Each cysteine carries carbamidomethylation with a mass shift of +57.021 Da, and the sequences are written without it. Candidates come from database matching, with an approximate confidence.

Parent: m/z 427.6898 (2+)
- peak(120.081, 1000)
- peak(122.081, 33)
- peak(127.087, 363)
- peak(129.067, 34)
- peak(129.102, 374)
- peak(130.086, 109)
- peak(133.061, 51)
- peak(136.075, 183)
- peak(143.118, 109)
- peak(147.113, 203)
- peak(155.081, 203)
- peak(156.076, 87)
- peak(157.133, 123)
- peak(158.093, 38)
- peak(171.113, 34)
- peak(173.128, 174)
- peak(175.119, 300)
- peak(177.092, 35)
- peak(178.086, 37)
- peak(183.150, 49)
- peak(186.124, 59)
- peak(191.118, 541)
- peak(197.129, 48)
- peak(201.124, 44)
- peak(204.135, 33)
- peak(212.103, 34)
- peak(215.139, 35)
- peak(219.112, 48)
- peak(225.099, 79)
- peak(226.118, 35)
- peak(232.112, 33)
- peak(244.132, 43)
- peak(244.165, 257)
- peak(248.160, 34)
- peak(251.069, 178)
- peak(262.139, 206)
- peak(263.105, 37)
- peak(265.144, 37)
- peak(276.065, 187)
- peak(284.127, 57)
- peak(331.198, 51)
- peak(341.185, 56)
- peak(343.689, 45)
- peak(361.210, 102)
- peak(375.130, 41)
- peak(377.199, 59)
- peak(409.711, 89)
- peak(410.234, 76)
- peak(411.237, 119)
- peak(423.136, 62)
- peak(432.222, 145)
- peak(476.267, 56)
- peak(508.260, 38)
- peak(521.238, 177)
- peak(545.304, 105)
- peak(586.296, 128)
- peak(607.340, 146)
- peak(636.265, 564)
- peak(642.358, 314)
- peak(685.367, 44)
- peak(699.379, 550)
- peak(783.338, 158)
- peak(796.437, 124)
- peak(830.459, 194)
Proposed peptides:
1. AFQDMDK | 75%
2. AFDQMDK | 5%
The peaks leave doubt about the order of one residue pair.
Precursor neutral mass: 853.365 Da
Peak assignments (top candidate):
imm(F) 120.081
y(1)-H2O 129.102
y(1)-NH3 130.086
y(1) 147.113
a(2) 191.118
b(2) 219.112
y(2)-H2O 244.132
y(2) 262.139
int. QDM 375.130
y(5) 636.265
y(6) 783.338

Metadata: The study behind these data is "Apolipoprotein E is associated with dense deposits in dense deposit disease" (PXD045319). The sample analysed here came from Homo sapiens. The study compares the glomerular proteome of two forms of C3 glomerulopathy, dense deposit disease and C3 glomerulonephritis, to explain why deposits appear dense only in dense deposit disease. Glomeruli were laser-microdissected from kidney biopsies of patient cases and controls and analysed by label-free LC-MS/MS. Experimental condition: material: laser-microdissected glomeruli (FFPE kidney biopsy). Digestion was done with trypsin.